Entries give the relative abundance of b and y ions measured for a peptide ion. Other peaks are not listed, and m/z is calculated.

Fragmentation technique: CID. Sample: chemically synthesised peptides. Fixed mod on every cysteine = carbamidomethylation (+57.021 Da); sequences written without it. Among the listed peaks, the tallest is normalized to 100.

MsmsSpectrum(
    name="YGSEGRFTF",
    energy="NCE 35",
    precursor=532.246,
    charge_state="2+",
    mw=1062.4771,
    mz=[166.086, 221.092, 267.134, 308.124, 325.648, 378.687, 399.182, 414.202, 422.203, 437.167, 449.706, 450.714, 494.188, 570.303, 627.325, 650.289, 756.367, 797.358, 843.400, 898.405, 900.421],
    intensity=[18.01, 27.00, 18.99, 12.00, 1.00, 6.00, 2.00, 5.00, 22.00, 14.00, 100.00, 18.01, 2.00, 6.00, 72.02, 16.00, 25.00, 16.00, 45.00, 38.99, 24.00],
    annotation=["y1", "b2", "y2", "b3", "b6++", "y6++", "b7++", "y3", "y7++", "b4", "b8++", "y8++", "b5", "y4", "y5", "b6", "y6", "b7", "y7", "b8", "y8"]
)

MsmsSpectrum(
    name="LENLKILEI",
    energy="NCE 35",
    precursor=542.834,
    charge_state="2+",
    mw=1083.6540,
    mz=[243.134, 261.145, 299.682, 356.224, 357.177, 364.749, 374.229, 412.766, 421.771, 470.261, 477.287, 486.292, 487.313, 598.356, 615.408, 711.440, 728.492, 824.524, 842.535, 953.567, 971.577],
    intensity=[68.99, 22.00, 3.00, 10.00, 15.00, 2.00, 9.00, 6.00, 16.00, 25.00, 100.00, 11.00, 39.99, 21.00, 21.00, 13.00, 27.00, 68.02, 72.02, 77.00, 5.00],
    annotation=["b2", "y2", "b5++", "b6++", "b3", "y6++", "y3", "b7++", "y7++", "b4", "b8++", "y8++", "y4", "b5", "y5", "b6", "y6", "b7", "y7", "b8", "y8"]
)

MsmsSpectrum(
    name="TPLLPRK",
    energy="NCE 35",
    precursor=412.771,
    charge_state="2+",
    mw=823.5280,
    mz=[147.113, 199.108, 303.214, 312.192, 313.721, 339.719, 362.247, 400.267, 425.276, 513.351, 626.435, 678.430, 723.488],
    intensity=[3.00, 18.01, 1.00, 23.00, 27.00, 7.00, 100.00, 75.98, 12.00, 37.01, 49.00, 5.00, 3.00],
    annotation=["y1", "b2", "y2", "b3", "y5++", "b6++", "y6++", "y3", "b4", "y4", "y5", "b6", "y6"]
)